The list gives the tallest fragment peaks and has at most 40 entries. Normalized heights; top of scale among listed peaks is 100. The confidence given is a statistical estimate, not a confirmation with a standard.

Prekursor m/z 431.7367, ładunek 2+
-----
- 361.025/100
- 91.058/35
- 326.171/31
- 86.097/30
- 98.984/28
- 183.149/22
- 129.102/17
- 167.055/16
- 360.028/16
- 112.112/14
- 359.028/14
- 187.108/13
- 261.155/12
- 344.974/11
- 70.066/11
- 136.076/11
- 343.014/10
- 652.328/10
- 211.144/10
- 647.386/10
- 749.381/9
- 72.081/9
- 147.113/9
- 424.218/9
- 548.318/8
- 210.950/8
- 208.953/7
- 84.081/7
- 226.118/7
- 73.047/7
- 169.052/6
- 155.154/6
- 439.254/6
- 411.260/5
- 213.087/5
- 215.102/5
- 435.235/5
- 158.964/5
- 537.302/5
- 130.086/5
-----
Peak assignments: y(1) 147.11 | y(2) 261.16 | y(3) 424.22 | y(4) 537.30 | y(5) 652.33 | b(2) 211.14 | b(3) 326.17 | b(4) 439.25 | y(1)-H2O 129.10 | y(1)-NH3 130.09 | a(1) 112.11 | a(2) 183.15 | a(4) 411.26 | K-NH3 immonium 84.08 | L/I immonium 86.10 | Y immonium 136.08
Sequences that fit: {"(+26)-IADIYNK": 0.75, "something else": 0.25}
Precursor neutral mass: 861.459 Da

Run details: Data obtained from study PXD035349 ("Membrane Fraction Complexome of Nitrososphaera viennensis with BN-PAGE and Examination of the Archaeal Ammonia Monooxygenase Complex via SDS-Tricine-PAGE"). The sample was prepared from Nitrososphaera viennensis EN76. Enzyme used for proteolysis: trypsin. The peptides were measured on Q Exactive HF. Peaks come from MaxQuant's processed lists, in which most multiply charged fragments are given as 1+.